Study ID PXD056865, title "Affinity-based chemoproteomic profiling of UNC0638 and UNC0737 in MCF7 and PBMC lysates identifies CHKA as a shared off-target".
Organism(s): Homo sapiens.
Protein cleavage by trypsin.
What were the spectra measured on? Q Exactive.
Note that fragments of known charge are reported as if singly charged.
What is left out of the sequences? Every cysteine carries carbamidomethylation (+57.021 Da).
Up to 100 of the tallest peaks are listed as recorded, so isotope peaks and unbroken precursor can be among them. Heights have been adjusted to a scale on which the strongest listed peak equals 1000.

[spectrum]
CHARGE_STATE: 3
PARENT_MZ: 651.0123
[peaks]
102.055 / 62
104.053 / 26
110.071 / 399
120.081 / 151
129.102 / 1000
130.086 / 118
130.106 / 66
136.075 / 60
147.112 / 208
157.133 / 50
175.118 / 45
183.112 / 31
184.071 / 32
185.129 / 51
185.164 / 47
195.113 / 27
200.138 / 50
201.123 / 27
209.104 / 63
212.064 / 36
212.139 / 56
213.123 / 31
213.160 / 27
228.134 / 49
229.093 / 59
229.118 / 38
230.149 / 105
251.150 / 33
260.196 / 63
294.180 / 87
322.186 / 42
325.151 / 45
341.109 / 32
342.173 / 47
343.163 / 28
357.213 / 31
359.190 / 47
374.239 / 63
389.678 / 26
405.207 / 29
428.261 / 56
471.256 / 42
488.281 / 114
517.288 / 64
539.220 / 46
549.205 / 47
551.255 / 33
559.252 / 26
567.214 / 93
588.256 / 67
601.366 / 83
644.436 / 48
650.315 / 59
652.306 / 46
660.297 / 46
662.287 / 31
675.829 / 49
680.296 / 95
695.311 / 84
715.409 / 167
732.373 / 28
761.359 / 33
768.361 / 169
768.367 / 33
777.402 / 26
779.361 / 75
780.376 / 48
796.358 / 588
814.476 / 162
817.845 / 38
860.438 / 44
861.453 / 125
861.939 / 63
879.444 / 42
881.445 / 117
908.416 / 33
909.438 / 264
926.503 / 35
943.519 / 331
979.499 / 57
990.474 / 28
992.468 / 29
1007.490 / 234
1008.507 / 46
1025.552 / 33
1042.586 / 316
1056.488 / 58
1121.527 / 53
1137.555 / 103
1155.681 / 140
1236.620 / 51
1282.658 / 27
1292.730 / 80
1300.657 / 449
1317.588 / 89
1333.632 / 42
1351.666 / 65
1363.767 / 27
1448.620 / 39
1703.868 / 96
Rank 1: TKENDAHLVEVNLNNIK (confidence 0.99)
Elemental formula: C83H139N25O29; Calculated monoisotopic mass: 1950.0171 Da; Intensity explained: 65%; Cleavages seen: 14 of 16; Neutral mass: 1950.015 Da; Residues whose order the peaks leave open: T1-K2, N4-D5
Assignments:
102.055 → imm E
110.071 → imm H
129.102 → y_1-H2O
130.086 → y_1-NH3
130.106 → y_1-H2O isotope
147.112 → y_1
185.164 → int(LV-CO)
200.138 → int(NL-CO)
201.123 → int(VE-CO)
209.104 → int(AH)
212.139 → b_2-H2O
213.123 → b_2-NH3
213.160 → int(LV)
228.134 → int(NL)
229.093 → int(NN)
229.118 → int(VE)
230.149 → b_2
251.150 → int(HL)
260.196 → y_2
322.186 → int(AHL)
325.151 → int(EVN-H2O)
343.163 → int(EVN)
357.213 → y_3-NH3
359.190 → b_3
374.239 → y_3
389.678 → b_7-H2O²⁺
471.256 → y_4-NH3
488.281 → y_4
588.256 → b_5
601.366 → y_5
675.829 → b_12²⁺
715.409 → y_6
732.373 → b_13²⁺
768.361 → a_7
796.358 → b_7
814.476 → y_7
881.445 → a_8
909.438 → b_8
943.519 → y_8
1008.507 → b_9
1025.552 → y_9-NH3
1042.586 → y_9
1137.555 → b_10
1155.681 → y_10
1236.620 → b_11
1292.730 → y_11
1333.632 → b_12-NH3
1363.767 → y_12
1703.868 → y_15-H2O